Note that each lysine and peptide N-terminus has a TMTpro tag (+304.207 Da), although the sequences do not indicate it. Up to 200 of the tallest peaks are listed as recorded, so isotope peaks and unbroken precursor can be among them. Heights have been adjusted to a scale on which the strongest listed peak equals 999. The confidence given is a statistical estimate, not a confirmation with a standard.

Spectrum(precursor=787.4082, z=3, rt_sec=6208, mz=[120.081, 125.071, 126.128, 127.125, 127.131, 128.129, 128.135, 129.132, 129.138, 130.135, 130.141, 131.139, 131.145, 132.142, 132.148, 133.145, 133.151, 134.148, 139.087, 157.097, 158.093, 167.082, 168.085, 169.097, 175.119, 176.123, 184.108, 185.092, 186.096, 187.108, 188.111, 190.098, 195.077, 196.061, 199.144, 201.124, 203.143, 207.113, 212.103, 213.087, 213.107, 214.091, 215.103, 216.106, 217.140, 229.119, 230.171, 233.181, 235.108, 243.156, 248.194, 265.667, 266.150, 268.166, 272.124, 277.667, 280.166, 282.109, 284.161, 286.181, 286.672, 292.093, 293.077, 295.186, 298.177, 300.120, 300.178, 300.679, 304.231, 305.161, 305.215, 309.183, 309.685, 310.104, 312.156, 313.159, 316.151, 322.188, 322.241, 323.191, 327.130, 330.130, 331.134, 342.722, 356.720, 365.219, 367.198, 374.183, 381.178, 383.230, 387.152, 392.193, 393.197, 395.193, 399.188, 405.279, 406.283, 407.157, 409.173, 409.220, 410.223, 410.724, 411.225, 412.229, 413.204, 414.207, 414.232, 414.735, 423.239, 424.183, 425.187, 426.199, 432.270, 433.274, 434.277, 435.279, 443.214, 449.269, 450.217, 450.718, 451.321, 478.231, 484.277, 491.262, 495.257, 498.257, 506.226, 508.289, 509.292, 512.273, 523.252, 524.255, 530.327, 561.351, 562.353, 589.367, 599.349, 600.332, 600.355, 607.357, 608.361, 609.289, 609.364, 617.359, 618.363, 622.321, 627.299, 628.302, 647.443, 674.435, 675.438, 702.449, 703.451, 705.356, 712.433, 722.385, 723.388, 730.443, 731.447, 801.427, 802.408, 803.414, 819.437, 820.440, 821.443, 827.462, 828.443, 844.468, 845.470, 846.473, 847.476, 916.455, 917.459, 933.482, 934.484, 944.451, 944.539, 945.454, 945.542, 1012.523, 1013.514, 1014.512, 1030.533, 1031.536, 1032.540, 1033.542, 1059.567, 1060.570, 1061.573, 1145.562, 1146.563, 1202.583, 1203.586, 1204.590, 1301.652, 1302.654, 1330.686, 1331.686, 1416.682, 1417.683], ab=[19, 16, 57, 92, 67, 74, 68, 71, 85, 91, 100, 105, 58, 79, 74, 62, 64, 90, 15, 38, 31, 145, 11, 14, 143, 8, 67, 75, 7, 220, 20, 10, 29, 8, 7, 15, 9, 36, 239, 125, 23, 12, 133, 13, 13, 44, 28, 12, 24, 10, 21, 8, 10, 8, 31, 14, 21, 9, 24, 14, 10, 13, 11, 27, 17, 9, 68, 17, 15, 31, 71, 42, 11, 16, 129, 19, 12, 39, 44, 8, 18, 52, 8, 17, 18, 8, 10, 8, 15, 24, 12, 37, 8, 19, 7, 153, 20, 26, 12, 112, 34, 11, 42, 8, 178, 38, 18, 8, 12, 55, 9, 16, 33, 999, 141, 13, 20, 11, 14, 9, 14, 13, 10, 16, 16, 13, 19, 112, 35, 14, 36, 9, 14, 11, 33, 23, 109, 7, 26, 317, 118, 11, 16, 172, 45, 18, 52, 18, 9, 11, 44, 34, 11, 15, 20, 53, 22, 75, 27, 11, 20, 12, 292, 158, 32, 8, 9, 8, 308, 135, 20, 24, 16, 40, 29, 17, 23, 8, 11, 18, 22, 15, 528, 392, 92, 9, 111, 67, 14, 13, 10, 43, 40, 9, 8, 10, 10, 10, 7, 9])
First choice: QPSLDVDVGDPNPDVVSFR [secure, 99%]
Molecular formula: C97[13C]7H163N25[15N]2O35
Monoisotopic mass: 2359.1980 Da
Precursor mass error: +2.0 ppm
Bond coverage: 18 of 18
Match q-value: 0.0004
Species: Rattus norvegicus
Matched peaks: 120.081 (imm F), 126.128 (reporter ion), 127.125 (reporter ion), 127.131 (reporter ion), 128.129 (reporter ion), 128.135 (reporter ion), 129.132 (reporter ion), 129.138 (reporter ion), 130.135 (reporter ion), 130.141 (reporter ion), 131.139 (reporter ion), 131.145 (reporter ion), 132.142 (reporter ion), 132.148 (reporter ion), 133.145 (reporter ion), 133.151 (reporter ion), 134.148 (reporter ion), 157.097 (internal VG), 158.093 (y1-17), 167.082 (internal PS-18), 168.085 (internal PS-18 13C), 169.097 (internal VS-18), 175.119 (y1), 176.123 (y1 13C), 184.108 (internal PN-28), 185.092 (internal PS), 186.096 (internal PS 13C), 187.108 (internal VS), 188.111 (internal VS 13C), 199.144 (internal VV), 201.124 (internal SL), 207.113 (internal SF-28), 212.103 (internal PN), 213.087 (internal DP), 213.107 (internal PN 13C), 214.091 (internal DP 13C), 215.103 (internal DV), 216.106 (internal DV 13C), 229.119 (internal LD), 235.108 (internal SF), 272.124 (internal DVG), 280.166 (internal PSL-18), 298.177 (internal PSL), 305.161 (y2-17), 305.215 (cleaved tag), 312.156 (internal PDV), 313.159 (internal PDV 13C), 316.151 (internal SLD), 322.188 (y2), 323.191 (y2 13C), 327.130 (internal DPN), 330.130 (internal DVD), 331.134 (internal DVD 13C), 387.152 (internal DVGD), 392.193 (y3-17), 393.197 (y3-17 13C), 405.279 (a1), 406.283 (a1 13C), 409.220 (y3), 410.223 (y3 13C), 411.225 (internal PDVV), 412.229 (internal PDVV 13C), 413.204 (internal PSLD), 414.207 (internal PSLD 13C), 424.183 (internal DPNP), 425.187 (internal DPNP 13C), 426.199 (internal NPDV), 433.274 (b1), 434.277 (b1 13C), 435.279 (b1 13C2), 443.214 (internal LDVD), 491.262 (y4-17), 498.257 (internal PDVVS), 508.289 (y4), 509.292 (y4 13C), 512.273 (internal PSLDV), 523.252 (internal PNPDV), 524.255 (internal PNPDV 13C), 530.327 (b2), 589.367 (a3), 599.349 (b3-18), 600.332 (b3-17), 600.355 (b3-18 13C), 607.357 (y5), 608.361 (y5 13C), 609.364 (y5 13C2), 617.359 (b3), 618.363 (b3 13C), 622.321 (internal PNPDVV), 627.299 (internal PSLDVD), 628.302 (internal PSLDVD 13C), 702.449 (a4), 703.451 (a4 13C), 705.356 (y6-17), 712.433 (b4-18), 722.385 (y6), 723.388 (y6 13C), 730.443 (b4), 731.447 (b4 13C), 801.427 (y7-18), 802.408 (y7-17), 803.414 (y7-17 13C), 819.437 (y7), 820.440 (y7 13C), 821.443 (y7 13C2), 827.462 (b5-18), 828.443 (b5-17), 845.470 (b5), 846.473 (b5 13C), 847.476 (b5 13C2), 916.455 (y8-17), 917.459 (y8-17 13C), 933.482 (y8), 934.484 (y8 13C), 944.539 (b6), 945.542 (b6 13C), 1012.523 (y9-18), 1013.514 (y9-17), 1014.512 (y9-17 13C), 1030.533 (y9), 1031.536 (y9 13C), 1032.540 (y9 13C2), 1033.542 (y9 13C3), 1059.567 (b7), 1060.570 (b7 13C), 1061.573 (b7 13C2), 1145.562 (y10), 1146.563 (y10 13C), 1202.583 (y11), 1203.586 (y11 13C), 1204.590 (y11 13C2), 1301.652 (y12), 1302.654 (y12 13C), 1330.686 (b10), 1331.686 (b10 13C), 1416.682 (y13), 1417.683 (y13 13C)

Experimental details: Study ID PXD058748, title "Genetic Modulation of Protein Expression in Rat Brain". The biological material was derived from Rattus norvegicus. Sample conditions: material: whole brain. The digest was prepared with trypsin. MS2 spectra: HCD, acquired on Orbitrap Fusion.